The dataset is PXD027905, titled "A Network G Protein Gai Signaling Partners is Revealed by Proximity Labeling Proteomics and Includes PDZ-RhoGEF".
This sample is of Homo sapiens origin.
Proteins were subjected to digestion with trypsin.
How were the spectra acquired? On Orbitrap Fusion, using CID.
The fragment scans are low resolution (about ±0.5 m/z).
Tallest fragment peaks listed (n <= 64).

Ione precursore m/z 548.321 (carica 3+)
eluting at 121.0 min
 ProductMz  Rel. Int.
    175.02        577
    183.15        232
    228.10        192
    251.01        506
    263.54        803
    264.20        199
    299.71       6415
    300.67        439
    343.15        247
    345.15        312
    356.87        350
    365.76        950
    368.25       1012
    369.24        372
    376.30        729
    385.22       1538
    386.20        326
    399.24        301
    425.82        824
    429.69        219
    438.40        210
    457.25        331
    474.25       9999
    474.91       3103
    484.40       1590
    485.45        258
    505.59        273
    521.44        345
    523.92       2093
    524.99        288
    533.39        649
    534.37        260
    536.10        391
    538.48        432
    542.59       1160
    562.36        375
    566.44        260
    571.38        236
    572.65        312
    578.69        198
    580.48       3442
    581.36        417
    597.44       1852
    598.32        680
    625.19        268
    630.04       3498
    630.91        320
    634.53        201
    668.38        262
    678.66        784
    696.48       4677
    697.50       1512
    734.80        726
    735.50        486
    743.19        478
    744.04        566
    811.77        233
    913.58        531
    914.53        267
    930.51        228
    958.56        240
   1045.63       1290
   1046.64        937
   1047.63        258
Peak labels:
299.71,b3++
368.25,y3-NH3
385.22,y3
474.25,b6++
484.40,y4
485.45,y4 isotope
523.92,b7++
542.59,prec-H2O+++
580.48,b8++
597.44,y5
630.04,b9++
668.38,b4-NH3
696.48,y6
697.50,y6 isotope
930.51,b6-NH3
958.56,y8
1045.63,y9
Plausible peptides:
* (+229.16)-RPDSFDVLVPLR (confidence 99%)
PTMs: a TMT 6/10/11-plex tag on the N-terminus
Chemical formula: C72[13C]4H124N19[15N]O20
Theoretical neutral mass: 1641.9405 Da
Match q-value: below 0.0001
Source protein: Inositol 1,4,5-trisphosphate receptor-interacting protein-like 2 (ITPRIPL2, Q3MIP1)
Protein positions: 170-181
Organism: Homo sapiens
Residues whose order the peaks leave open: R1-D3, F5-D6, P10-R12